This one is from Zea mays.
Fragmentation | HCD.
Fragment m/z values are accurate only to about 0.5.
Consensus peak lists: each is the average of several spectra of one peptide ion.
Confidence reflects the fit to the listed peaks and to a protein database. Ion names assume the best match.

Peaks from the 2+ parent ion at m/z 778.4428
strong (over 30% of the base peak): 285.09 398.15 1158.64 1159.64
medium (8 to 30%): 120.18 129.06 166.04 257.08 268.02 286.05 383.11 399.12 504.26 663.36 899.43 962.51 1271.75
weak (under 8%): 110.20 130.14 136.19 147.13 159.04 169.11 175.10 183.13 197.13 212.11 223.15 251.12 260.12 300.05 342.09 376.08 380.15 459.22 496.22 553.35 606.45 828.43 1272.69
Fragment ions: 147.13 (y1 +K); 260.12 (y2 +I); 459.22 (y5 +GAA); 606.45 (y6 +F); 663.36 (y7 +G); 962.51 (y9 +WL); 1158.64 (y11 +PV); 1271.75 (y12 +L); 285.09 (b2 +FH); 398.15 (b3 +L); 129.06 (y1-H2O); 380.15 (b3-H2O); 257.08 (a2); 110.20 (imm(H)); 159.04 (imm(W)); 399.12 (b3 iso1); 1159.64 (y11 iso1); 1272.69 (y12 iso1)
What it could be:
- FHLPVWLGFGAAIK | 99%
Share of listed intensity explained: 70%
Bond coverage: 8 of 13